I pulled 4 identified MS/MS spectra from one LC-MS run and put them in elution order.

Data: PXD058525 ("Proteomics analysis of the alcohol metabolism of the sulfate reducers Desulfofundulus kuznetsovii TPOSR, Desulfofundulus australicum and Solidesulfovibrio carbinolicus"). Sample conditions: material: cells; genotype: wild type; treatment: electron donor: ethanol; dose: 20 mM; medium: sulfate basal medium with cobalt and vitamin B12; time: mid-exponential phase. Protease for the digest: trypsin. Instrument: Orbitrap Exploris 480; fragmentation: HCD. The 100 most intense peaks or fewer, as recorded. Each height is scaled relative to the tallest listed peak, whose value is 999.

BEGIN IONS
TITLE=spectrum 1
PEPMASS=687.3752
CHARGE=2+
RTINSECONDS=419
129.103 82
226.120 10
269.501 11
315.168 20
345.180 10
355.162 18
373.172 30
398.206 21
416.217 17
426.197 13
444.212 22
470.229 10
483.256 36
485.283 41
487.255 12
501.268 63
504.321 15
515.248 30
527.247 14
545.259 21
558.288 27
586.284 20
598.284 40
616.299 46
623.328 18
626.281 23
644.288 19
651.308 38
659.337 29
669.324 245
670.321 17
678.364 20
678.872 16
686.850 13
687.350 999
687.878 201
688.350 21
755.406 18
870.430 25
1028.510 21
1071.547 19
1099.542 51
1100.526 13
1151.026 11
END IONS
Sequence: LLRDAADDASAKK (probable)
Bond coverage: 4 of 12; Neutral mass: 1372.736 Da; Order not fixed by the main ion series: L1-D7, A9-S10
Peak identities:
y5: 504.32
b7: 755.41
b8: 870.43
b10: 1028.51
b11: 1099.54
y1-H2O: 129.10
a11: 1071.55
prec-H2O²⁺: 678.36
prec-H2O²⁺ M+1: 678.87

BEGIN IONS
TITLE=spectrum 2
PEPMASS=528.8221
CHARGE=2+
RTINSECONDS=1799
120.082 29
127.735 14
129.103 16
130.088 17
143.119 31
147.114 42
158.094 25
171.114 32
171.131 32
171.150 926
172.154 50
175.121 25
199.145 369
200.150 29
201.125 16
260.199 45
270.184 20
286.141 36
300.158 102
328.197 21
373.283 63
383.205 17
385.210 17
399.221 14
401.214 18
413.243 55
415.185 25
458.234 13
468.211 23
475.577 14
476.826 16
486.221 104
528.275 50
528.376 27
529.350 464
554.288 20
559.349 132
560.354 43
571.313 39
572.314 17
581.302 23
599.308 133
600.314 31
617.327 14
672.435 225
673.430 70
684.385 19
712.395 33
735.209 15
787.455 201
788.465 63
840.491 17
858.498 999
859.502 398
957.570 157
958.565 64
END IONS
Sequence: VVADLGELIK (confident)
Bond coverage: 8 of 9; Neutral mass: 1055.630 Da; Order not fixed by the main ion series: G6-E7
Peak identities:
y1: 147.11
y2: 260.20
y3: 373.28
y5: 559.35
y6: 672.44
y7: 787.46
y8: 858.50
y9: 957.57
b2: 199.15
b3: 270.18
b4: 385.21
y1-H2O: 129.10
y1-NH3: 130.09
y8-H2O: 840.49
a2: 171.15
internal VA-CO: 143.12
internal VA: 171.11
internal VAD: 286.14
internal ADL: 300.16
internal LGEL: 413.24
internal DLGE: 415.19
a2 M+1: 172.15
b2 M+1: 200.15
y5 M+1: 560.35
y7 M+1: 788.47
y8 M+1: 859.50
y9 M+1: 958.57

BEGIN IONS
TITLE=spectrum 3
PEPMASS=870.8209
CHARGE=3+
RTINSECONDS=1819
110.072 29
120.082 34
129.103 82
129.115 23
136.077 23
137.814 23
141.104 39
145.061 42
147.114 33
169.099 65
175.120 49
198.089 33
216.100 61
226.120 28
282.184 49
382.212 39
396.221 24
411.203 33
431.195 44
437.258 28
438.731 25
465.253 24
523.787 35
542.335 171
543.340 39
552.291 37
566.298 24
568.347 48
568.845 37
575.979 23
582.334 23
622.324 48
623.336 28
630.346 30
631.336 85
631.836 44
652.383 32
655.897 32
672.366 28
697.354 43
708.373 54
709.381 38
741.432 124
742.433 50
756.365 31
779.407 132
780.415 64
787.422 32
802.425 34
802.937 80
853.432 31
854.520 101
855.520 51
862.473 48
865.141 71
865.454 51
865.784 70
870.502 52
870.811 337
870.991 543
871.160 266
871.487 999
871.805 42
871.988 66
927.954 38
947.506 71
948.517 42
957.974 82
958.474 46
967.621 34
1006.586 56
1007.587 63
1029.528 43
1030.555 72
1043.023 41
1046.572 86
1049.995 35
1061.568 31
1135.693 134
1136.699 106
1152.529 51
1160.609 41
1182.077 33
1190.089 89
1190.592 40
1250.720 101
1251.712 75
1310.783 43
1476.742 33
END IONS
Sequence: APQNPSLAPAVNTVDPALIAQPAVQK (confident)
Bond coverage: 13 of 25; Neutral mass: 2609.441 Da; Order not fixed by the main ion series: A1-P2, Q3-N4, P5-L7, P9-A10, T13-V14, P16-L18, A20-Q21, P22-Q25
Peak identities:
y1: 147.11
y5: 542.34
y7: 741.43
y8: 854.52
y11: 1135.69
y11²⁺: 568.35
y12: 1250.72
b2: 169.10
b4: 411.20
b7: 708.37
b8: 779.41
b10: 947.51
b11: 1046.57
b12: 1160.61
y1-H2O: 129.10
a2: 141.10
prec-NH3³⁺: 865.14
internal LAP: 282.18
internal PAVN: 382.21
internal PAVNTV: 582.33
y5 M+1: 543.34
y11²⁺ M+1: 568.85
b7 M+1: 709.38
y7 M+1: 742.43
b8 M+1: 780.42
y8 M+1: 855.52
b10 M+1: 948.52
y11 M+1: 1136.70

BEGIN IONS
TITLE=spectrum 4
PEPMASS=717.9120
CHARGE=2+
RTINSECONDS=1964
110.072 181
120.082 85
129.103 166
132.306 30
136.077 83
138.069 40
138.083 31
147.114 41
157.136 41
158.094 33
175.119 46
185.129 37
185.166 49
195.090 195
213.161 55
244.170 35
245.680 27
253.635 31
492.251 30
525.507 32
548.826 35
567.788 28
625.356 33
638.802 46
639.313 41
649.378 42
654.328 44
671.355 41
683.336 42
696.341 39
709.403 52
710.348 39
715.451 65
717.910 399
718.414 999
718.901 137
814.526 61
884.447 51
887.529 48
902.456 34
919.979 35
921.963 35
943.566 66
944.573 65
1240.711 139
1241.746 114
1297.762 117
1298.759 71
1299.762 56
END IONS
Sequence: HGPSLEVLAGVLSR (probable)
Bond coverage: 6 of 13; Neutral mass: 1433.809 Da; Order not fixed by the main ion series: P3-L5, L8-S13
Peak identities:
y1: 175.12
y7: 715.45
y8: 814.53
y9: 943.57
y12: 1240.71
y13: 1297.76
y13²⁺: 649.38
b2: 195.09
b5: 492.25
y1-NH3: 158.09
prec-NH3²⁺: 709.40
prec²⁺: 717.91
internal LA-CO: 157.14
internal LA: 185.13
internal VL-CO: 185.17
internal VL: 213.16
H immonium: 110.07
y9 M+1: 944.57
y13 M+1: 1298.76
y13 M+2: 1299.76